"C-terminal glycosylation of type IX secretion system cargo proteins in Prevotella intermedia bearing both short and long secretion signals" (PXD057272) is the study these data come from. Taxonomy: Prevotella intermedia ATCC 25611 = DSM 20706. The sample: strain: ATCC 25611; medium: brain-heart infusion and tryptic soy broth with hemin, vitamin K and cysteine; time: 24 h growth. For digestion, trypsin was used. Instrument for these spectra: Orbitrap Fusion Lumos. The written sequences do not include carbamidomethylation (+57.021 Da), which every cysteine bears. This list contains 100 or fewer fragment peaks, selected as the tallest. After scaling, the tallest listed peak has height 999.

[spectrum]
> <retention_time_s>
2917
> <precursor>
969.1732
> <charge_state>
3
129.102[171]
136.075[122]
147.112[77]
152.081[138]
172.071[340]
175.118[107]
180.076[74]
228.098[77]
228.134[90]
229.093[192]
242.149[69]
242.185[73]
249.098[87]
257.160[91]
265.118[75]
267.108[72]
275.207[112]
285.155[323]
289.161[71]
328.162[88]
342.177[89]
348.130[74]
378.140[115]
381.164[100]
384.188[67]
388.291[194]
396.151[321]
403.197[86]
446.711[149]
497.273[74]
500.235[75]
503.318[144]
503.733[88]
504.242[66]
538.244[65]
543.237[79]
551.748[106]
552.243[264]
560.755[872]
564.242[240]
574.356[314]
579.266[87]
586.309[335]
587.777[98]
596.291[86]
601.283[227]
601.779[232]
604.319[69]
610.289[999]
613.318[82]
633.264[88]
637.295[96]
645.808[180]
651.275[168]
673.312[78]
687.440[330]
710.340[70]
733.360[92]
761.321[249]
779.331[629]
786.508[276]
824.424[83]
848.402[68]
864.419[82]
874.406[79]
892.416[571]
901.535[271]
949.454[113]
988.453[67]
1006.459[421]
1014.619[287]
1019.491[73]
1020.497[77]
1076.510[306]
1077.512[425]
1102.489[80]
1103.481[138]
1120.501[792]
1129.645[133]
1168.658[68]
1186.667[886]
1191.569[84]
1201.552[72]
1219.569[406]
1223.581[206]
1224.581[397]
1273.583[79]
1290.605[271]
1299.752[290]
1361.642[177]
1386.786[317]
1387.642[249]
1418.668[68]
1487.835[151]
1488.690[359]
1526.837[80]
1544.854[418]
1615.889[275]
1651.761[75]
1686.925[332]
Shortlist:
1) [Acetyl]-HSEPASQINNVAAGTSLGDLDVLADLKK (0.75)
2) other (0.25)
Assigned peaks:
* 147.112 = y1
* 275.207 = y2
* 388.291 = y3
* 503.318 = y4
* 574.356 = y5
* 687.440 = y6
* 786.508 = y7
* 901.535 = y8
* 1014.619 = y9
* 1129.645 = y10
* 1186.667 = y11
* 1299.752 = y12
* 1386.786 = y13
* 1487.835 = y14
* 1544.854 = y15
* 1615.889 = y16
* 1686.925 = y17
* 180.076 = b1
* 267.108 = b2
* 396.151 = b3
* 564.242 = b5
* 651.275 = b6
* 779.331 = b7
* 892.416 = b8
* 446.711 = b8^2
* 1006.459 = b9
* 503.733 = b9^2
* 1120.501 = b10
* 560.755 = b10^2
* 1219.569 = b11
* 610.289 = b11^2
* 1290.605 = b12
* 645.808 = b12^2
* 1361.642 = b13
* 1418.668 = b14
* 129.102 = y1-18
* 1168.658 = y11-18
* 1526.837 = y15-18
* 249.098 = b2-18
* 378.140 = b3-18
* 633.264 = b6-18
* 761.321 = b7-18
* 381.164 = b7-18^2
* 874.406 = b8-18
* 988.453 = b9-18
* 1102.489 = b10-18
* 1103.481 = b10-17
* 551.748 = b10-18^2
* 552.243 = b10-17^2
* 1201.552 = b11-18
* 601.283 = b11-18^2
* 601.779 = b11-17^2
* 1273.583 = b12-17
* 637.295 = b12-17^2
* 152.081 = a1
* 864.419 = a8
* 1191.569 = a11
* 228.134 = int. IN
* 229.093 = int. NN
* 242.149 = int. QI
* 242.185 = int. LK
* 285.155 = int. NVA
* 328.162 = int. NNV
* 342.177 = int. INN
* 384.188 = int. PASQ
* 497.273 = int. PASQI